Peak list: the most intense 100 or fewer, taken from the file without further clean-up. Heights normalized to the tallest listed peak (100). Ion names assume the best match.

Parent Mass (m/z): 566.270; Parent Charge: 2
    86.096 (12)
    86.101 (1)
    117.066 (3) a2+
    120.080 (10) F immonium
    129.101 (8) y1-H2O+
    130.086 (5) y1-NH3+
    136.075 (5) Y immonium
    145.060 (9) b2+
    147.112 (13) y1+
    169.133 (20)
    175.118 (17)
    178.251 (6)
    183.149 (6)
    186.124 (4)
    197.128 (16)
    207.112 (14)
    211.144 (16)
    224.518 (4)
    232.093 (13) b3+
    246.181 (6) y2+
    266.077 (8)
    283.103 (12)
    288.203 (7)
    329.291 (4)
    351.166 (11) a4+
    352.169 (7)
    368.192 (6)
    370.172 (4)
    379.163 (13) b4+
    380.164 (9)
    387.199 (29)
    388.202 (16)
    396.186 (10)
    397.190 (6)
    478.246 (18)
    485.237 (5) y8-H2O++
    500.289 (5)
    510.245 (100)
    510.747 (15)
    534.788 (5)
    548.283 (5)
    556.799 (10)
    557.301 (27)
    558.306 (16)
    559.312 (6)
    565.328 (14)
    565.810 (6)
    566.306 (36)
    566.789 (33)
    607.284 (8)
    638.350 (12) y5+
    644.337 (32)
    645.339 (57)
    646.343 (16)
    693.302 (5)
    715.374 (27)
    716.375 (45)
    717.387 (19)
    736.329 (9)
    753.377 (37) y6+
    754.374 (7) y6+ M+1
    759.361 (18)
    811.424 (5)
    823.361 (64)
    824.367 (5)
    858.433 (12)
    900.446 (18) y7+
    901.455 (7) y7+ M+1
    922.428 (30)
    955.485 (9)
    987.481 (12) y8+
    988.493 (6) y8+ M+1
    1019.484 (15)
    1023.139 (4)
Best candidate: SGSFDQTYVK
ID confidence: 99%
Other contenders: none
Modifications: none; Theoretical neutral mass: 1130.5244 Da; Matched intensity: 18%; Measured neutral mass: 1130.525 Da; Order taken from the database: S1-G2, Q6-Y8

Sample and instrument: Sample details: organism: Saccharomyces cerevisiae. Digestion of the proteins employed trypsin. Fragmented by HCD.